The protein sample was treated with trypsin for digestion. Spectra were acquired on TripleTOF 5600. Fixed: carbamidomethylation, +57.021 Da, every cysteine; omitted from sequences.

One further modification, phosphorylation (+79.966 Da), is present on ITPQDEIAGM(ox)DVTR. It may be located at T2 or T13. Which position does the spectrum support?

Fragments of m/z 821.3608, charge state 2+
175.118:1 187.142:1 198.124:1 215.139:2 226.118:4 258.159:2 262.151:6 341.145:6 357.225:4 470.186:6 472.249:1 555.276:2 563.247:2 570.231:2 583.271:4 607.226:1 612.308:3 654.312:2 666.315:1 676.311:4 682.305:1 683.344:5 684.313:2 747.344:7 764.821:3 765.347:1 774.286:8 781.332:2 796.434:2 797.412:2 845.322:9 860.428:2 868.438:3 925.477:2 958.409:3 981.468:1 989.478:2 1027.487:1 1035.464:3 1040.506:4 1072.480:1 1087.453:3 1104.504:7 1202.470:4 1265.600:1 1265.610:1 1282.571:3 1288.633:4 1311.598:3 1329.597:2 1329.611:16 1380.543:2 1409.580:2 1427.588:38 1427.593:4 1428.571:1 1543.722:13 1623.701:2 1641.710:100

The peptide is ITPQDEIAGM(ox)DVT(ph)R; the site is T13. A fit to y6 at 774.286, y7 at 845.322 and y12 at 1427.588 is obtained with T13 and not with T2.

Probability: 99%
Peak annotations: 1641.710: precursor; 1427.588: y12; 1329.611: y12-H3PO4; 845.322: y7; 774.286: y6; 747.344: y7-H3PO4; 1104.504: y10-H3PO4; 341.145: internal PQD; 470.186: internal PQDE; 1202.470: y10; 226.118: internal PQ; 676.311: y6-H3PO4; 357.225: y3-H3PO4; 583.271: internal PQDEI; 958.409: y8; 764.821: y13++; 1087.453: y9; 868.438: b8; 860.428: y8-H3PO4; 797.412: b7; 654.312: internal PQDEIA; 570.231: y4; 925.477: b9; 215.139: b2; 989.478: y9-H3PO4; 258.159: y2-H3PO4; 1409.580: y12-H2O; 555.276: b5; 684.313: b6; 1072.480: b10; 666.315: b6-H2O; 175.118: y1; 472.249: y4-H3PO4; 187.142: a2; 198.124: internal PQ-CO